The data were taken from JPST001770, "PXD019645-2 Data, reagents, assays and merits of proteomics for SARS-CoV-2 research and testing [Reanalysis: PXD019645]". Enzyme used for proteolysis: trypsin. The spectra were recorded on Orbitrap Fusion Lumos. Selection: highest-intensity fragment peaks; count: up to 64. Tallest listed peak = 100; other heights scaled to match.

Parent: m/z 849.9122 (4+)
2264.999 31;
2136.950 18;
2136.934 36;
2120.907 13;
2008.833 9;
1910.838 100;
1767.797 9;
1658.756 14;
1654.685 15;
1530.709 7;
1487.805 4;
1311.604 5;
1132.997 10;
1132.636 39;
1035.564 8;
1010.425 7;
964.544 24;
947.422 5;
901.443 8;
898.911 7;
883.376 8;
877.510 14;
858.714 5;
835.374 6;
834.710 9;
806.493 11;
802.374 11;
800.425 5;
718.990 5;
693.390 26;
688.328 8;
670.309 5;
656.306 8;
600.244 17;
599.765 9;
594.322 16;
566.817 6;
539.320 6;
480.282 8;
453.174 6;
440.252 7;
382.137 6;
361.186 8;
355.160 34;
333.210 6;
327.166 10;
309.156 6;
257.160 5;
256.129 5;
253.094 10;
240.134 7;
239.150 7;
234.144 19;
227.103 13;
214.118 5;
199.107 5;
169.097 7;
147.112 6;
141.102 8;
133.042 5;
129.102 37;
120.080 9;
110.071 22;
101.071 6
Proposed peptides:
  KQGSATDNVC[Carbamidomethyl]HLFAEHDPEQPASAIVNFVSK	very strong, 99%
Modified residues: carbamidomethylation on C10
Theoretical neutral mass: 3395.6205 Da
Intensity explained: 79%
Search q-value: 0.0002
Neutral mass: 3395.620 Da
Residues whose order the peaks leave open: K1-Q2, G3-D7, C10-H11, F13-E15, H16-D17, P18-E19, P21-A22, A24-I25
Ion assignments: 147.112 y1; 234.144 y2; 333.210 y3; 480.282 y4; 594.322 y5; 693.390 y6; 877.510 y8; 964.544 y9; 1132.636 y11; 566.817 y11++; 257.160 b2; 688.328 b7; 802.374 b8; 901.443 b9; 599.765 b11++; 1311.604 b12; 656.306 b12++; 1658.756 b15; 1910.838 b17; 2136.934 b19; 2264.999 b20; 1132.997 b20++; 129.102 y1-H2O; 239.150 b2-H2O; 240.134 b2-NH3; 120.080 b2-H2O++; 670.309 b7-H2O; 141.102 internal PA-CO; 169.097 internal PA; 199.107 internal PE-CO; 214.118 internal NV; 227.103 internal PE; 253.094 internal HD; 256.129 internal PAS; 327.166 internal PASA; 355.160 internal PEQ; 361.186 internal VNF; 382.137 internal EHD; 440.252 internal PASAI; 453.174 internal AEHD; 539.320 internal PASAIV; 101.071 Q immonium; 110.071 H immonium; 133.042 C(cam) immonium